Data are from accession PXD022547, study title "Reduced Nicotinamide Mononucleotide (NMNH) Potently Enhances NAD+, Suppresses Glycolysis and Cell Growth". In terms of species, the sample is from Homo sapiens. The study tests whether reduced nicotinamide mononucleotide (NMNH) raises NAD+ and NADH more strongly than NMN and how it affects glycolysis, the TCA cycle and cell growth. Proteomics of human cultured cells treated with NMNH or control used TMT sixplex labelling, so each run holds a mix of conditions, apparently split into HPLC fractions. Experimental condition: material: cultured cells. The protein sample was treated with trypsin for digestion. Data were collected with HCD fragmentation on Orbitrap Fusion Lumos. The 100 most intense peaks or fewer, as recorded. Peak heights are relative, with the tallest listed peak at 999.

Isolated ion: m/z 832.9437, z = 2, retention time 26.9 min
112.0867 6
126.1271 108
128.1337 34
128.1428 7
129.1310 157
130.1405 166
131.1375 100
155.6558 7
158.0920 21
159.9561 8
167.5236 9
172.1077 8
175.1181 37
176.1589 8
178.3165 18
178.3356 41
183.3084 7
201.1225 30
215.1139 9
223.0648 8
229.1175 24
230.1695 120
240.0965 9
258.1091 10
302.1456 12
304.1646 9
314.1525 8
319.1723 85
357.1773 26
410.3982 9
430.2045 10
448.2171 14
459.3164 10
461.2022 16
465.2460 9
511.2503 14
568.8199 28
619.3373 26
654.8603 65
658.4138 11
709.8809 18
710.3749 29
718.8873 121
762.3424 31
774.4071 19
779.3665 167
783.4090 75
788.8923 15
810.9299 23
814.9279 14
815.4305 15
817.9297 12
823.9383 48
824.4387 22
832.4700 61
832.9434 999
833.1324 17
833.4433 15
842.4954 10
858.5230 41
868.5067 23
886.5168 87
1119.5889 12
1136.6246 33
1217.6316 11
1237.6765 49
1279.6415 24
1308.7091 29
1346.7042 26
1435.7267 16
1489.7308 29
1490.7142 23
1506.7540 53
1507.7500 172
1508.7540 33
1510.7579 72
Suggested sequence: VEQATK[+229.1629]PSFESGR - very strong, 99%
Mods: a TMT 6/10/11-plex tag on K6
Theoretical neutral mass: 1663.8732 Da
Mass error: -0.2 ppm
Bonds covered: 9 of 12
Protein match: RNA-binding motif protein, X chromosome (RBMX, P38159)
Order not shown by the fragments: P7-F9, S11-G12
Fragment assignments: y1 = 175.1181; y3 = 319.1723; y4 = 448.2171; y7 = 779.3665; y8 = 1136.6246; y8²⁺ = 568.8199; y9 = 1237.6765; y9²⁺ = 619.3373; y10 = 1308.7091; y10²⁺ = 654.8603; y11²⁺ = 718.8873; y12²⁺ = 783.4090; b2 = 229.1175; b3 = 357.1773; b6 = 886.5168; b10 = 1346.7042; y1-NH3 = 158.0920; y2-NH3 = 215.1139; y3-NH3 = 302.1456; y4-H2O = 430.2045; y7-NH3 = 762.3424; y8-NH3 = 1119.5889; y11-H2O²⁺ = 709.8809; y11-NH3²⁺ = 710.3749; y12-H2O²⁺ = 774.4071; b5-H2O = 511.2503; b6-H2O = 868.5067; a2 = 201.1225; a6 = 858.5230; precursor-H2O²⁺ = 823.9383; precursor²⁺ = 832.9434; int(EQ-H2O) = 240.0965; int(EQ) = 258.1091; int(PSFE) = 461.2022; Imm-R-NH3 = 112.0867; tag ion = 230.1695; reporter = 126.1271; reporter = 128.1337; reporter = 128.1428; reporter = 129.1310; reporter = 130.1405; reporter = 131.1375; precursor-H2O²⁺ isotope = 824.4387; precursor²⁺ isotope = 833.4433